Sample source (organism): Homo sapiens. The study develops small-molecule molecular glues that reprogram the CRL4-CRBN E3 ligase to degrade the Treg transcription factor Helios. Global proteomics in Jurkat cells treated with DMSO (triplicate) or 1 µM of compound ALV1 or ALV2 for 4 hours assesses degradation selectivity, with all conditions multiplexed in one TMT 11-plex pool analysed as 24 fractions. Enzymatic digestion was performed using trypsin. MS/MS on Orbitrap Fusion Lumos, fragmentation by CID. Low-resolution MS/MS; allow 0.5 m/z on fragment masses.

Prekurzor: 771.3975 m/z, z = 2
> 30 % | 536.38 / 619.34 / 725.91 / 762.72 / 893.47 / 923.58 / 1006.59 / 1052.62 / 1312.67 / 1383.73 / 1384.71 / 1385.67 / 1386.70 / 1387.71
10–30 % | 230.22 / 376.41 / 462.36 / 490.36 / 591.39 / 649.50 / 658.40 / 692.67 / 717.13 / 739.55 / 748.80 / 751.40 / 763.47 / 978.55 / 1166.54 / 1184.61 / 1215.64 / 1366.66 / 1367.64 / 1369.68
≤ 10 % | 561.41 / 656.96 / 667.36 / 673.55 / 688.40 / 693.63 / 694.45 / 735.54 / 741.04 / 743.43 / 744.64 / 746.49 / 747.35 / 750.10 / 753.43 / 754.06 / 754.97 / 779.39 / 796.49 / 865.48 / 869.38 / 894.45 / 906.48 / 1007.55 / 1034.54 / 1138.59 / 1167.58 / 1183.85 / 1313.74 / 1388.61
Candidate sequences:
* (tmt)-PYEC(cam)NIC(cam)K(tmt), confident
Molecular formula: C61[13C]8H110N14[15N]2O19S2
Calculated mass: 1540.7784 Da
Precursor error: +1.3 ppm
Bonds covered: 7 of 7
Protein match: Zinc finger and BTB domain-containing protein 7A (ZBTB7A, O95365)
Protein positions: 409-416
Ions assigned: {"923.58": "y5", "619.34": "b3", "536.38": "y2", "762.72": "parent-H2O(2+)", "1006.59": "b6", "1052.62": "y6", "893.47": "b5", "376.41": "y1", "1166.54": "b7", "490.36": "b2", "649.50": "y3", "1215.64": "y7", "462.36": "a2", "763.47": "y4", "591.39": "a3", "978.55": "a6", "751.40": "a4", "779.39": "b4", "906.48": "y5-NH3", "1034.54": "y6-H2O", "1138.59": "a7", "746.49": "y4-NH3", "865.48": "a5", "1167.58": "b7 13C", "1007.55": "b6 13C", "894.45": "b5 13C"}